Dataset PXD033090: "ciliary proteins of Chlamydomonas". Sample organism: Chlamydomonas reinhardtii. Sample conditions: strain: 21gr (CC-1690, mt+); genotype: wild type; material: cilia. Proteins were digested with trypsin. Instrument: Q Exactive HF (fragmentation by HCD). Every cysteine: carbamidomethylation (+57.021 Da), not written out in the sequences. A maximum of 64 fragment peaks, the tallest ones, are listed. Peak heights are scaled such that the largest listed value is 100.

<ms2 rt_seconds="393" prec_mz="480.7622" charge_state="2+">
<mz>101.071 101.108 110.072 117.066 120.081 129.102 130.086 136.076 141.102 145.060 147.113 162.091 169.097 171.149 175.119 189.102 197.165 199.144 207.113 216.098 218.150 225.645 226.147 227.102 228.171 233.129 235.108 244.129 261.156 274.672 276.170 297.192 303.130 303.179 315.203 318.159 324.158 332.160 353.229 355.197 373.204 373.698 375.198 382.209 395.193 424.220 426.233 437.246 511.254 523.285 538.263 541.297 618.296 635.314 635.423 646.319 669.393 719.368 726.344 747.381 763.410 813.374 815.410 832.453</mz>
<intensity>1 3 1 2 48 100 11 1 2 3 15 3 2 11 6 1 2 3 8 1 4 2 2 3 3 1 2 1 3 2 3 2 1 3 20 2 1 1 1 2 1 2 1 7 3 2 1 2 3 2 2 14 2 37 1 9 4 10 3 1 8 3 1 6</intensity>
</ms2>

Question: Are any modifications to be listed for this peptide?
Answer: Nope.

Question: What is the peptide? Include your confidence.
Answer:
#1 SGFKPEPAK (almost certain, 99%)

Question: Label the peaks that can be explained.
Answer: 101.108: imm K, 117.066: a2, 120.081: imm F, 129.102: y1-18, 130.086: y1-17, 145.060: b2, 147.113: y1, 218.150: y2, 297.192: y3-18, 315.203: y3, 324.158: internal PEP, 355.197: internal KPE, 395.193: internal PEPA, 426.233: y4-18, 437.246: y8^2, 523.285: y5-18, 541.297: y5, 646.319: b6, 669.393: y6, 726.344: b7-17
Probably co-isolated: VVKPYAER (2+), giving 175.119: y1, 199.144: b2, 375.198: y3, 538.263: y4, 635.314: y5, 763.410: y6